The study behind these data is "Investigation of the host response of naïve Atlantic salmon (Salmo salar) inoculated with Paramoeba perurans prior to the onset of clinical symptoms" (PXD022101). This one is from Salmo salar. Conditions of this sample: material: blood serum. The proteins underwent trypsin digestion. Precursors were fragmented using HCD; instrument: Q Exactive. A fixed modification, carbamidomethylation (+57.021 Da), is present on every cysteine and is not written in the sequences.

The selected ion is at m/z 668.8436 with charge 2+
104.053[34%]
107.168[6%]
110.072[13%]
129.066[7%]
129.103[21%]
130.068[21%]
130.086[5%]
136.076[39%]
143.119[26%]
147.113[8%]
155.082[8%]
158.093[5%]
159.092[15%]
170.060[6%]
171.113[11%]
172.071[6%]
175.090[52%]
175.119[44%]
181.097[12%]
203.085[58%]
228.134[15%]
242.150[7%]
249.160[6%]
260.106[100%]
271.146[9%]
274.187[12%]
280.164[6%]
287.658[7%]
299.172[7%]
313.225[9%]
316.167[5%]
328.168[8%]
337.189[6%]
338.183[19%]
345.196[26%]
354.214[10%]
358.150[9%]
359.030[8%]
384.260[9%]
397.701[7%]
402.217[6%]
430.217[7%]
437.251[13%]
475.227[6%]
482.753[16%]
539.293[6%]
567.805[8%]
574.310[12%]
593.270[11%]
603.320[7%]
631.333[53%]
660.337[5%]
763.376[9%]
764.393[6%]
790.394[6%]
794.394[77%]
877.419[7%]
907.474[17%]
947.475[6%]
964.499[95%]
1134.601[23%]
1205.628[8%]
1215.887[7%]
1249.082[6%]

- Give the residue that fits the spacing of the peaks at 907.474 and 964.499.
  That is a gap of 57.025, so it matches glycine (G) (residue mass 57.021).

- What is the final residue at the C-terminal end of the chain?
  Arginine, written R.

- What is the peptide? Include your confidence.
  MAGLGLYGHYVR
Probability correct: 99%

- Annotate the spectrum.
  104.05 -> Imm-M, 110.07 -> Imm-H, 129.07 -> internal AG, 136.08 -> Imm-Y, 143.12 -> internal GL-CO, 158.09 -> y1-NH3, 171.11 -> internal GL, 175.09 -> a2, 175.12 -> y1, 203.09 -> b2, 228.13 -> internal GLG, 242.15 -> internal AGL, 260.11 -> b3, 274.19 -> y2, 299.17 -> internal AGLG, 358.15 -> internal YGH, 397.70 -> y6++, 402.22 -> a5, 430.22 -> b5, 437.25 -> y3, 482.75 -> y8++, 539.29 -> y9++, 567.81 -> y10++, 574.31 -> y4, 603.32 -> y11++, 631.33 -> y5, 660.34 -> parent-NH3++, 763.38 -> b8, 794.39 -> y6, 907.47 -> y7, 947.48 -> y8-NH3, 964.50 -> y8, 1134.60 -> y10, 1205.63 -> y11

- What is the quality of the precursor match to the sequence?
  The m/z calculates to 668.8452, so the error is -2.3 ppm.

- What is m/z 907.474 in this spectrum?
  m/z 907.474 corresponds to y7, i.e. the last 7 residues (LYGHYVR), charge 1+.

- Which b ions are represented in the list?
  b2, b3, b5 and b8.